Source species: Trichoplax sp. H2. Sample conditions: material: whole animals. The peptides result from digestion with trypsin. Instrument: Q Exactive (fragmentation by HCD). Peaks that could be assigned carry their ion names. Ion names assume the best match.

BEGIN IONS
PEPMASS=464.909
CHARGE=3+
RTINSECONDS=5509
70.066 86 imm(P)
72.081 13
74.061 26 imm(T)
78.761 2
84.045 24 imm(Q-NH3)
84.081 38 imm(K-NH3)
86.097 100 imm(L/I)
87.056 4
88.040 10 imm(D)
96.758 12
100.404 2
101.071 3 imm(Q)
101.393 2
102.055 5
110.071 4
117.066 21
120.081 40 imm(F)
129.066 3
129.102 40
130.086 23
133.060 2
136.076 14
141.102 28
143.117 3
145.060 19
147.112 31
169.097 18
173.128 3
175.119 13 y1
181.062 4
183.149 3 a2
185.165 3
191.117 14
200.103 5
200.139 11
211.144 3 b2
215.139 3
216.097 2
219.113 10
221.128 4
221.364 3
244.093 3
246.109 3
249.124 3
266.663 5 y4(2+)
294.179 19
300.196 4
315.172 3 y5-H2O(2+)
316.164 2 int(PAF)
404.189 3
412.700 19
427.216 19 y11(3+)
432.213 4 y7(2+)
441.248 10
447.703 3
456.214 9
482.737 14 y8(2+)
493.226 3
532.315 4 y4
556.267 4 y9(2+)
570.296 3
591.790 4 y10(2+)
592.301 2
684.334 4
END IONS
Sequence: LPAFTTDDTQKR
Assignment confidence: very strong, 98%
Competing matches: none found
Mods: none
Molecular formula: C60H97N17O21
Share of listed intensity explained: 51%
Observed mass: 1391.705 Da
Residues the ladder does not order: T6-D8, T9-K11